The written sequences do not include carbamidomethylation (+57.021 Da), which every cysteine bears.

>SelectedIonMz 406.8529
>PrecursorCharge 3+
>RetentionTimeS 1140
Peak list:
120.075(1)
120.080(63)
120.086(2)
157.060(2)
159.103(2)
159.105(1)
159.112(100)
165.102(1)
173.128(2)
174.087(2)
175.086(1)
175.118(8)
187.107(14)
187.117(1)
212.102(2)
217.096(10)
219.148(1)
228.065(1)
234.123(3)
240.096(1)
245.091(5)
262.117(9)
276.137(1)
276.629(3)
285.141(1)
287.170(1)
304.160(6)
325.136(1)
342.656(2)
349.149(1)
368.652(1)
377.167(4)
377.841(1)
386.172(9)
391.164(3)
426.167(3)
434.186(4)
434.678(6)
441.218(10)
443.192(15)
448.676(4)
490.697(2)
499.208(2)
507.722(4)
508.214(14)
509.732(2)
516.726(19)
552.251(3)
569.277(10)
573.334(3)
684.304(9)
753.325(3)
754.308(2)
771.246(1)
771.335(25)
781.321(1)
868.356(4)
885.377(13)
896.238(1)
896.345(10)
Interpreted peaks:
159.112: a2+
120.080: immonium F
771.335: y6+
516.726: y8++
443.192: y7++
187.107: b2+
508.214: y8-NH3++
885.377: y7+
569.277: y4+
441.218: y3+
262.117: int FN
386.172: y6++
684.304: y5+
175.118: y1+
434.678: y7-NH3++
304.160: y2+
868.356: y7-NH3+
434.186: y7-H2O++
377.167: y6-H2O++
507.722: y8-H2O++
276.629: y4-NH3++
234.123: int FN-CO
552.251: y4-NH3+
753.325: y6-H2O+
754.308: y6-NH3+
342.656: y5++
349.149: int FNS
276.137: y4-H2O++
285.141: y4++
377.841: y9+++
Ranking:
- SVFNSDQHER	secure
Mods: none; Formula: C50H75N17O19; Mass error: -4.6 ppm; Intensity explained: 84%; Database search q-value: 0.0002; Protein: site-specific DNA-methyltransferase (adenine-specific) (NVIE_002880, A0A060HCM2); Position in protein: 642-651; Species: Nitrososphaera viennensis

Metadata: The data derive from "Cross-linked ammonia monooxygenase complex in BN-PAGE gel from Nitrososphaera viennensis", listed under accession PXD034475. Sample origin: Nitrososphaera viennensis EN76. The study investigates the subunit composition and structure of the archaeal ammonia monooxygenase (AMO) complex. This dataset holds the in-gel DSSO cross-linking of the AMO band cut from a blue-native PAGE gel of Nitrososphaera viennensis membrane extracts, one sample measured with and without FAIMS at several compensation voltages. Conditions of this sample: strain: EN76; material: membrane protein complex (ammonia monooxygenase band); treatment: DSSO cross-linking; medium: freshwater medium with ammonium chloride and pyruvate, continuous culture; extract: DDM membrane extract, BN-PAGE band 7. Digestion protease: trypsin. Precursors were fragmented using HCD; instrument: Q Exactive HF.